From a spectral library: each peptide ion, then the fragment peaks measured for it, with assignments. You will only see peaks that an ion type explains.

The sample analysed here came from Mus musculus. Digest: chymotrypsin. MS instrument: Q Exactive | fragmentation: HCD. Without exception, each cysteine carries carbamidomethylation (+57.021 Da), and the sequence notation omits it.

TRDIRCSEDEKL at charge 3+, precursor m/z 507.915
567.253 | 999 (b9++)
631.775 | 461 (b10++)
373.183 | 312 (b3+)
695.824 | 225 (b11++)
502.243 | 173 (precursor-NH3+++)
575.283 | 113 (y9++)
132.101 | 98 (y1+)
509.740 | 97 (b8++)
260.197 | 87 (y2+)
371.230 | 80 (y3-H2O+)
389.241 | 66 (y3+)
622.773 | 66 (b10-H2O++)
501.906 | 50 (precursor-H2O+++)
486.268 | 42 (b4+)
518.744 | 30 (y8++)
558.753 | 25 (b9-H2O++ M+1)
558.252 | 24 (b9-H2O++)
566.772 | 23 (y9-NH3++)
Estimated confidence: 99%

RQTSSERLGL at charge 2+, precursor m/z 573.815
565.302 | 999 (precursor-NH3++)
423.213 | 203 (b7++)
828.394 | 198 (b7-NH3+)
990.522 | 165 (y9+)
564.808 | 126 (precursor-H2O++)
189.123 | 111 (y2+)
689.317 | 106 (b6+)
458.310 | 88 (y4+)
499.753 | 83 (b9-NH3++)
941.472 | 82 (b8-NH3+)
414.700 | 74 (b7-NH3++)
862.459 | 46 (y8+)
998.502 | 39 (b9-NH3+)
479.756 | 27 (b8++)
761.416 | 26 (y7+)
661.324 | 25 (a6+)
Estimated confidence: 99%